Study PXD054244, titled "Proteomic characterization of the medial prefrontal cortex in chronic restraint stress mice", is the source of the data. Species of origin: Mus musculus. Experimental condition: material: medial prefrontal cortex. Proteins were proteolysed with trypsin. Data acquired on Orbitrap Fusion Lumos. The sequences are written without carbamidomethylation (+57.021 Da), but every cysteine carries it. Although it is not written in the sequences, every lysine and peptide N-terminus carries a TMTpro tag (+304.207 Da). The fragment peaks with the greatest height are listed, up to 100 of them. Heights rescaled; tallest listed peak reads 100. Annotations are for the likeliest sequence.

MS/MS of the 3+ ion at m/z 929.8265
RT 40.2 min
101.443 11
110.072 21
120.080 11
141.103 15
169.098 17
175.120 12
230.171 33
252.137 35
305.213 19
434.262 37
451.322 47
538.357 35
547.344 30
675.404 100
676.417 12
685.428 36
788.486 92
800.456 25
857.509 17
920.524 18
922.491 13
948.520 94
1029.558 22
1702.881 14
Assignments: 451.322 [y1], 538.357 [y2], 685.428 [y3], 800.456 [y4], 1029.558 [y6], 434.262 [b1], 547.344 [b2], 675.404 [b3], 788.486 [b4], 948.520 [b5], 920.524 [a5], 141.103 [int(PA-CO)], 169.098 [int(PA)], 120.080 [Imm-F]
Candidate: ELQICPATASSGPAATQDFSK
ID confidence: 0.99
Mods: only the fixed ones
Error: +6.1 ppm
Cleavages seen: 10 of 20
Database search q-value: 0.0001
Protein: Tyrosine-protein kinase ABL1 (Abl1, P00520)
Residues: 1089-1109
Organism: Mus musculus
Observed mass: 2786.458 Da